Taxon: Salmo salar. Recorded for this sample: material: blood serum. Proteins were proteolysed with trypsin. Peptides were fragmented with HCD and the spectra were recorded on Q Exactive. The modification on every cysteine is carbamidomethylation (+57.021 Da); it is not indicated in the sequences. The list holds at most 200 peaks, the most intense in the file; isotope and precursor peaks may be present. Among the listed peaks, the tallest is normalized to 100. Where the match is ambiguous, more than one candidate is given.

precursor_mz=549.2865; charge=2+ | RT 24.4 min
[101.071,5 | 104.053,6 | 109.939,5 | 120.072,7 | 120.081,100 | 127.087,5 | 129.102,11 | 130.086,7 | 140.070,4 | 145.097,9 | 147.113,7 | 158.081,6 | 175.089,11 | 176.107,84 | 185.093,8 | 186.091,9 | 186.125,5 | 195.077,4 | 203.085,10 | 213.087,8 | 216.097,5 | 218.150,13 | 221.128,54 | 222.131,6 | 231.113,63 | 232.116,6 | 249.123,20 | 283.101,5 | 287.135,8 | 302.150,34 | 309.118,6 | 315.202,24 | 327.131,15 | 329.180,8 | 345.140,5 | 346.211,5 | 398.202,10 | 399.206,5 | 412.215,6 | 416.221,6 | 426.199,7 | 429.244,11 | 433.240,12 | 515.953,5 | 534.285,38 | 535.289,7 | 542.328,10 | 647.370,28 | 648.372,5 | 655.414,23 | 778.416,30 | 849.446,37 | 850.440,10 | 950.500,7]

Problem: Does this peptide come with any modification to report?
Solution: No modifications to list.

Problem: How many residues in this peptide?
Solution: A total of 10 residues.

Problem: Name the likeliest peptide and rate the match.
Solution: FTAMLTSQAK (99%)

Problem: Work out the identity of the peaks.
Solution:
  101.071 imm. Q
  104.053 imm. M
  120.081 imm. F
  129.102 y1-18
  130.086 y1-17
  147.113 y1
  175.089 int AM-28
  203.085 int AM
  216.097 int SQ
  218.150 y2
  221.128 a2
  222.131 a2+i
  231.113 b2-18
  232.116 b2-18+i
  249.123 b2
  287.135 int SQA
  302.150 b3-18
  329.180 y3-17
  346.211 y3
  416.221 y4-17
  433.240 y4
  534.285 y5
  535.289 y5+i
  647.370 y6
  648.372 y6+i
  778.416 y7
  849.446 y8
  950.500 y9
Likely co-fragmented peptide: ETNVLLNPAK (2+, m/z 549.81): y3 315.202, b3 345.140, y4 429.244, y5 542.328, y6 655.414